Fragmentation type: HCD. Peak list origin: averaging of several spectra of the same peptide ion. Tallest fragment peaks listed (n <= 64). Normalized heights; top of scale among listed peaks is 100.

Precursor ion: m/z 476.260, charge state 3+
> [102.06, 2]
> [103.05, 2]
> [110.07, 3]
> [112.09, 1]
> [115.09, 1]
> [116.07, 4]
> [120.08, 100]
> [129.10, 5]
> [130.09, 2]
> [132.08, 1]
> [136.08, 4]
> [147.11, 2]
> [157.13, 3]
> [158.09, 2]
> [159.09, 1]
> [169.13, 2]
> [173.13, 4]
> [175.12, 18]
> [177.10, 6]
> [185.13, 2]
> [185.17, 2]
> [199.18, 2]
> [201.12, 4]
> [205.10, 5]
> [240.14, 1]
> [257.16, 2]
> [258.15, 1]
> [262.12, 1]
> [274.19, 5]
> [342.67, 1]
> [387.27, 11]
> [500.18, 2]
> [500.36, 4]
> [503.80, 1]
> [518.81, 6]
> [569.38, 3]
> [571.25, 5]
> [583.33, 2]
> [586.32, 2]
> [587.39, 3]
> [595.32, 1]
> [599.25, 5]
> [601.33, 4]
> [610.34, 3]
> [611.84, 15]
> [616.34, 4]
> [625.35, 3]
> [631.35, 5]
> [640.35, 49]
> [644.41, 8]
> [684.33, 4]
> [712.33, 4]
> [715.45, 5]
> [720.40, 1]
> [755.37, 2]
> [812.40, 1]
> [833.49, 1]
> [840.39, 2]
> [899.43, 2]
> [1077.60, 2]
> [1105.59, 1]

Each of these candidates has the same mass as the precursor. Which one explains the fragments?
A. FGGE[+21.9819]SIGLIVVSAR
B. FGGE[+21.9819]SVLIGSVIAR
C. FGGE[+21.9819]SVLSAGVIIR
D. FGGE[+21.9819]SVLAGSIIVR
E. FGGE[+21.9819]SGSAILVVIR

FGGE[+21.9819]SVLAGSIIVR, labeled D. Totals of matched b and y ions: 8 for A, 10 for B, 11 for C, 16 for D and 8 for E.

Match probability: 0.99
Fragment matches:
imm. R-NH3 112.09
imm. F 120.08
internal LA-CO 157.13
y_1-NH3 158.09
internal SI-CO 173.13
y_1 175.12
a_2 177.10
internal LA 185.13
internal SI 201.12
b_2 205.10
internal GSI-H2O 240.14
y_2-NH3 257.16
internal GSI 258.15
b_3 262.12
y_2 274.19
y_3 387.27
b_5 500.18
y_4 500.36
y_5-H2O 569.38
a_6 571.25
y_11²⁺ 583.33
y_5 587.39
b_6 599.25
y_12²⁺ 611.84
y_13-H2O²⁺ 631.35
y_13²⁺ 640.35
y_6 644.41
a_7 684.33
b_7 712.33
y_7 715.45
a_9 812.40
b_9 840.39